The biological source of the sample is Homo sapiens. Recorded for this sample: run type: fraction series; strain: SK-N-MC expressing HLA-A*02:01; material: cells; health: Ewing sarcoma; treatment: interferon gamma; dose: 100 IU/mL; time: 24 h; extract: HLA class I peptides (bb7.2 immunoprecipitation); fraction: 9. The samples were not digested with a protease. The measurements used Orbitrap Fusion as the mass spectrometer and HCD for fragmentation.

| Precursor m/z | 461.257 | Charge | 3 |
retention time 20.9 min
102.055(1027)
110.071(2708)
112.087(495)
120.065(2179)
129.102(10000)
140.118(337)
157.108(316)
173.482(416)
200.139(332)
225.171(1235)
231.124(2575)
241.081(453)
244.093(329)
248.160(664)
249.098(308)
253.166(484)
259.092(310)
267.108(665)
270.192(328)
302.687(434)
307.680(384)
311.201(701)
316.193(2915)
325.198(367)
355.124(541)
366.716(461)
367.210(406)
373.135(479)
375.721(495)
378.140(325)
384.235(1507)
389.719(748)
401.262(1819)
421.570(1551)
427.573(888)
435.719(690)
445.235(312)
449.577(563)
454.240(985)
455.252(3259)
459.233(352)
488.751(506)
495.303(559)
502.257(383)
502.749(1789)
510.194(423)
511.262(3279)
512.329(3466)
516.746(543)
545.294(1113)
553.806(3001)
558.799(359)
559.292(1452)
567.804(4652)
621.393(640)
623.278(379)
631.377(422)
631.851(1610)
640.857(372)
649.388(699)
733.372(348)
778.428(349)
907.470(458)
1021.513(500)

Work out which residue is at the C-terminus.
T, that is, threonine.

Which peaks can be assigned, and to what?
y1+ +T 120.07
y2+ +K 248.16
y6+ 733.37
y7++ +H 435.72
b2+ +RL 270.19
b3+ +N 384.24
b4+ +K 512.33
b5+ +H 649.39
b5++ 325.20
b6+ +E 778.43
b6++ 389.72
b7+ +E 907.47
b7++ 454.24
b8+ +N 1021.51
b8++ 511.26
b9++ +L 567.80
b10++ +K 631.85
y1-H2O+ 102.06
b2-NH3+ 253.17
b3-NH3+ 367.21
b4-NH3+ 495.30
b5-H2O+ 631.38
b5-H2O++ 316.19
b7-H2O++ 445.24
b8-H2O++ 502.26
b8-NH3++ 502.75
b9-H2O++ 558.80
b9-NH3++ 559.29
a5+ 621.39
prec-H2O+++ 455.25
int EE-H2O 241.08
int EN 244.09
int HE-H2O 249.10
int EE 259.09
int HE 267.11
int EEN-H2O 355.12
int EEN 373.14
int HEEN 510.19
immonium H 110.07
immonium R-NH3 112.09

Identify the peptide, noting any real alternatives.
RLNKHEENLKT
Probability: 0.99

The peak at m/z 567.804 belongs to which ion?
m/z 567.804: b9++, the first 9 residues (RLNKHEENL), charge 2+.

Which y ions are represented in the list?
y1, y2, y6 and y7.